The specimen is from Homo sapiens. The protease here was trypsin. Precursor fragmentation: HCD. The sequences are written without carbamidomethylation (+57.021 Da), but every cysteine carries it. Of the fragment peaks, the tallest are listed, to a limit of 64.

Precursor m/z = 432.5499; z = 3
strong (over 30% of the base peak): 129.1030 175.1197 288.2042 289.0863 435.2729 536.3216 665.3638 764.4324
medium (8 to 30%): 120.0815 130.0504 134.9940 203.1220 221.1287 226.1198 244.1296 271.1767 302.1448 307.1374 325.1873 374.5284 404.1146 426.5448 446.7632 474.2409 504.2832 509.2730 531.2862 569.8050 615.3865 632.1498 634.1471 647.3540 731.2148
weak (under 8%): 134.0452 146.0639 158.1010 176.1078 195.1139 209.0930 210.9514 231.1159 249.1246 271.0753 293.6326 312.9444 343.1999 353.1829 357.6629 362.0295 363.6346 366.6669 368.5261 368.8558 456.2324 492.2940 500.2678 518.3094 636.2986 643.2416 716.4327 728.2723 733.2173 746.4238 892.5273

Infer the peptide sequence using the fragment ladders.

Given a precursor m/z of 432.5499 and a charge of 3+, the neutral mass equals 1294.628 Da.

y ladder as read from the C-terminus, with water plus a proton (19.018) as the base:
y1 175.1197: +156.1019 = R
y2 288.2042: +113.0845 = L/I
y3 435.2729: +147.0687 = F
y4 536.3216: +101.0487 = T
y5 665.3638: +129.0422 = E
y6 764.4324: +99.0686 = V
y7 892.5273: +128.0949 = K
End of the y ladder to MH+: 403.11 = an unresolved gap

b ladder from the N-terminus, baseline proton = 1.007:
b2 289.0863: +288.0790 = a gap, perhaps C(+57.02) + Q
b3 404.1146: +115.0283 = D

Putting the steps together: [gap 288.0790]DKVETFLR. This is not a full sequence. I and L are not distinguished.

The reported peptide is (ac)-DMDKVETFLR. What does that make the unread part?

288.0790 Da is (ac)-DM, whose residues add up to 288.078.
Its calculated mass is 1294.623 Da, and the precursor gives 1294.628.

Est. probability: 0.99
Assigned peaks: 120.0815 Imm-F | 130.0504 a1 | 175.1197 y1 | 221.1287 internal TF-CO | 231.1159 internal TF-H2O | 244.1296 internal DK | 249.1246 internal TF | 271.0753 b2-H2O | 271.1767 y2-NH3 | 288.2042 y2 | 289.0863 b2 | 307.1374 b5-H2O++ | 343.1999 internal DKV | 404.1146 b3 | 426.5448 precursor-H2O+++ | 435.2729 y3 | 446.7632 y7++ | 474.2409 internal MDKV | 504.2832 y8++ | 518.3094 y4-H2O | 536.3216 y4 | 569.8050 y9++ | 647.3540 y5-H2O | 665.3638 y5 | 746.4238 y6-H2O | 764.4324 y6 | 892.5273 y7